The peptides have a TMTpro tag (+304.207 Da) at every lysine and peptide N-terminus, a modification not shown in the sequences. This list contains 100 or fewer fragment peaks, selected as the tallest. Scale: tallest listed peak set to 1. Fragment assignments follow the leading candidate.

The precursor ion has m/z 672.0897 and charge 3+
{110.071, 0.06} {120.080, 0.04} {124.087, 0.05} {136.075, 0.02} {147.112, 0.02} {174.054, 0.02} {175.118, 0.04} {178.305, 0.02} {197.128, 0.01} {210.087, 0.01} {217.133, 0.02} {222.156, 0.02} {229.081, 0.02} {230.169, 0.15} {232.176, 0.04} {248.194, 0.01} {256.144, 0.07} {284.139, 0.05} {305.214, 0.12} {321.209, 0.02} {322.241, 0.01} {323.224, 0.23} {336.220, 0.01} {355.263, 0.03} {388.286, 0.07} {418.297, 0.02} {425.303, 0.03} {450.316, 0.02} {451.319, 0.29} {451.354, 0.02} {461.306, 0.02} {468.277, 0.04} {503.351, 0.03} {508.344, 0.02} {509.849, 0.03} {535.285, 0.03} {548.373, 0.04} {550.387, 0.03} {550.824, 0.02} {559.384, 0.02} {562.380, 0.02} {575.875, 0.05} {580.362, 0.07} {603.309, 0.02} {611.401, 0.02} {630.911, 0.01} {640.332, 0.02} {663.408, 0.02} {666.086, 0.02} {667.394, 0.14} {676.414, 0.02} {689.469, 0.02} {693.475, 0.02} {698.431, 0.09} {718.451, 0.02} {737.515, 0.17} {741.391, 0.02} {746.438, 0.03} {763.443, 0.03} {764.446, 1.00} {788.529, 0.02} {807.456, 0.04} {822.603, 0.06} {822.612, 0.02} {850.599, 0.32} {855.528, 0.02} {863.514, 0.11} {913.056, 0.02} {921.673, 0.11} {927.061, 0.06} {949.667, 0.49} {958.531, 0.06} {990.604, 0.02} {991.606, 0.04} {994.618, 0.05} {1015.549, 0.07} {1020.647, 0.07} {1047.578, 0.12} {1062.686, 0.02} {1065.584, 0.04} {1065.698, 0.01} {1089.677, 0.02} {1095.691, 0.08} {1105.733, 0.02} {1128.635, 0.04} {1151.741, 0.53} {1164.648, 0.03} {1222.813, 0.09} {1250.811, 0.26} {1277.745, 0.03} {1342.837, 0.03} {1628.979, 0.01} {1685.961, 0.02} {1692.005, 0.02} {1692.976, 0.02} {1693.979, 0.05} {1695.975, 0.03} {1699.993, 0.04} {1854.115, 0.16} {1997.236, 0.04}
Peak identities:
mz,ion
451.319,y1 +K
580.362,y2 +E
667.394,y3 +S
764.446,y4 +P
863.514,y5 +V
1065.584,y6 +W[Oxidation]
1164.648,y7 +V
1277.745,y8 +L
737.515,b1 +K
850.599,b2 +L
949.667,b3 +V
1151.741,b4 +W[Oxidation]
1250.811,b5 +V
746.438,y4-H2O
1047.578,y6-H2O
822.603,a2
921.673,a3
1222.813,a5
666.086,parent-H2O³⁺
197.128,int. VP
305.214,intact tag
Matches:
1. KLVW[Oxidation]VPSEK [90%]
PTMs: oxidation on W4
Chemical formula: C76[13C]21H159N15[15N]6O23
Theoretical neutral mass: 2013.2444 Da
Precursor error: +1.4 ppm
Matched intensity: 59%
Bond coverage: 8 of 8
Order taken from the database: none

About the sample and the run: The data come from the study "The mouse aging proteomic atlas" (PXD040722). Biological source: Mus musculus. Recorded for this sample: strain: C57BL/6J; genotype: wild type; mixed in run: ages 6, 15, 24 and 30 months. For digestion, trypsin was used. Spectrometer: Orbitrap Fusion Lumos.